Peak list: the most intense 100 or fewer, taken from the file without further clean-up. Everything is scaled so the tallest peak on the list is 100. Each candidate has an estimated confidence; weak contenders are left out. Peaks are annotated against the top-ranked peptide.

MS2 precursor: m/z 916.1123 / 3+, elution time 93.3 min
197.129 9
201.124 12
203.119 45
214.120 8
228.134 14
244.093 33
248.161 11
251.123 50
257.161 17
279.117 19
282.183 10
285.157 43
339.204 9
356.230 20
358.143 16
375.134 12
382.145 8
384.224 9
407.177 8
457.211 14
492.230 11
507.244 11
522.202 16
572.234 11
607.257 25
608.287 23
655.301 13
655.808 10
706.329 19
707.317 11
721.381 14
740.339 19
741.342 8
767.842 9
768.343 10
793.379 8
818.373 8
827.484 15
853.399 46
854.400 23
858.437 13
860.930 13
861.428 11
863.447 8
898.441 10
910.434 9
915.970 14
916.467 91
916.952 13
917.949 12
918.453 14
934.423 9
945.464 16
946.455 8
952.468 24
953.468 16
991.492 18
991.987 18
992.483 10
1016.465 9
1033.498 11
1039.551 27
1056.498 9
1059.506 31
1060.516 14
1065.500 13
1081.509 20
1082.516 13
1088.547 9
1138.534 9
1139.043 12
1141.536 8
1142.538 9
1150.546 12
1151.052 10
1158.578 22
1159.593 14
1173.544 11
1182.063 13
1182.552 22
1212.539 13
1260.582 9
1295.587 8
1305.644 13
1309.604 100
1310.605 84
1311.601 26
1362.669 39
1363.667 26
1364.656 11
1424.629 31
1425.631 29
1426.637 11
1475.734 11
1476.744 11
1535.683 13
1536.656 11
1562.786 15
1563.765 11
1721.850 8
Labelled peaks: 507.244 [y5]; 608.287 [y6 +T]; 721.381 [y7 +L]; 858.437 [y8 +H]; 945.464 [y9 +S]; 1059.506 [y10 +N]; 1158.578 [y11 +V]; 1305.644 [y12 +F]; 1362.669 [y13 +G]; 1475.734 [y14 +L]; 1562.786 [y15 +S]; 860.930 [y17^2 +GT]; 991.492 [y19^2 +FN]; 1138.534 [y21^2 +FM[Oxidation]]; 1182.063 [y22^2 +S]; 228.134 [b3 +GAV]; 285.157 [b4 +G]; 384.224 [b5 +V]; 1141.536 [y11-NH3]; 1056.498 [y20-NH3^2]; 1173.544 [y22-NH3^2]; 1065.500 [b11-H2O]; 1424.629 [b15-NH3]; 257.161 [a4]; 356.230 [a5]; 910.434 [parent-NH3^3]; 382.145 [int SFM[Oxidation]]; 861.428 [y17^2 isotope]; 991.987 [y19^2 isotope]; 992.483 [y19^2 2nd isotope]; 1060.516 [y10 isotope]; 1139.043 [y21^2 isotope]; 1142.538 [y11-NH3 isotope]; 1363.667 [y13 isotope]; 1425.631 [b15-NH3 isotope]; 1426.637 [b15-NH3 2nd isotope]; 1476.744 [y14 isotope]
Peptide: GAVGVSFM[Oxidation]FNGTSLGFVNSHLTSGSEK
Confidence: 99%
Theoretical neutral mass: 2745.3068 Da
Precursor mass error: +3.0 ppm
Intensity explained: 34%
From protein: Phosphatidylinositol 3,4,5-trisphosphate 5-phosphatase 1 (INPP5D, Q92835)
Probable second peptide in the scan: FMQDPMEVFVDDETK, 2+, precursor 915.90. Ions: 248.161 [y2]; 279.117 [b2]; 407.177 [b3]; 492.230 [y4]; 522.202 [b4]; 607.257 [y5]; 706.329 [y6]; 853.399 [y7]; 952.468 [y8]; 1081.509 [y9]; 1212.539 [y10]; 1309.604 [y11]

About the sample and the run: The sample derives from Homo sapiens. Recorded for this sample: time: 7 h; method: label-free. Proteins were digested with trypsin. These are HCD spectra.